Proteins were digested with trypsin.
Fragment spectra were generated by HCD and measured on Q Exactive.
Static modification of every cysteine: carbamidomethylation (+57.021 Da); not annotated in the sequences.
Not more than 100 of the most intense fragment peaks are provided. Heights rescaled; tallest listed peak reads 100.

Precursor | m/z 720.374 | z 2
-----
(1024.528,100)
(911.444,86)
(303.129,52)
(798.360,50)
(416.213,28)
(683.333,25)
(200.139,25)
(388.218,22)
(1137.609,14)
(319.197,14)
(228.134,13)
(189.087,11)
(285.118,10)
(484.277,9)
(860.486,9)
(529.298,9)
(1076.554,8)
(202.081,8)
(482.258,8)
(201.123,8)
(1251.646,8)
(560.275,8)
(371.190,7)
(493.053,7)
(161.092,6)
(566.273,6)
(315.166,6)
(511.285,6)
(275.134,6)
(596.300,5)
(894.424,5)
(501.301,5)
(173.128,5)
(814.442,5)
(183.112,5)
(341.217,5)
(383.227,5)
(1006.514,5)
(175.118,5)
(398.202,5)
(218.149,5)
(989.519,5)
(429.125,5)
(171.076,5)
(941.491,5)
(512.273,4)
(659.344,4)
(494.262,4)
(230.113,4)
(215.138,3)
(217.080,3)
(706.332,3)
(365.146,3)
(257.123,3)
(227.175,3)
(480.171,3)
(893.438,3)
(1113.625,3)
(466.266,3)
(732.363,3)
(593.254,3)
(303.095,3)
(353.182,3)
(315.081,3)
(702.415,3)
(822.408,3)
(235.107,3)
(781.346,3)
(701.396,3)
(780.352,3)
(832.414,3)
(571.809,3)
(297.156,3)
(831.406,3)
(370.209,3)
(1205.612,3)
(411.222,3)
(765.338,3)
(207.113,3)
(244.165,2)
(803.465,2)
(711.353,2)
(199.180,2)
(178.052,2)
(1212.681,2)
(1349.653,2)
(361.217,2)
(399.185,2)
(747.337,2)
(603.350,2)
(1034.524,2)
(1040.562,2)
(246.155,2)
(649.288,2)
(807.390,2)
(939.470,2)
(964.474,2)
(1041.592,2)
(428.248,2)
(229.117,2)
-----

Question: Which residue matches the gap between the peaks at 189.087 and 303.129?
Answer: Observed difference: 114.042. Matching residue: asparagine (N). Residue mass: 114.043.

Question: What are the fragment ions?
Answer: 218.149 = y2, 319.197 = y3, 482.258 = y4, 596.300 = y5, 683.333 = y6, 798.360 = y7, 911.444 = y8, 1024.528 = y9, 1137.609 = y10, 1251.646 = y11, 189.087 = b2, 303.129 = b3, 416.213 = b4, 529.298 = b5, 200.139 = y2-H2O, 201.123 = y2-NH3, 780.352 = y7-H2O, 893.438 = y8-H2O, 894.424 = y8-NH3, 1006.514 = y9-H2O, 171.076 = b2-H2O, 285.118 = b3-H2O, 398.202 = b4-H2O, 399.185 = b4-NH3, 511.285 = b5-H2O, 512.273 = b5-NH3, 161.092 = a2, 275.134 = a3, 388.218 = a4, 501.301 = a5, 199.180 = internal IL-CO, 202.081 = internal SN, 227.175 = internal IL, 228.134 = internal NI, 229.117 = internal LD, 297.156 = internal SNI-H2O, 315.166 = internal SNI, 341.217 = internal NIL, 365.146 = internal SNY, 428.248 = internal SNIL, 480.171 = internal DSNY

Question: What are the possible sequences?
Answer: TSNILLDSNYTAK [0.99]

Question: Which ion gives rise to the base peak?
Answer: Ion: y9. m/z: 1024.528. Corresponds to the last 9 residues (LLDSNYTAK), charge 1+.

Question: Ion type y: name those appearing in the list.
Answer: y2, y3, y4, y5, y6, y7, y8, y9, y10 and y11.

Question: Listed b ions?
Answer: b2, b3, b4 and b5.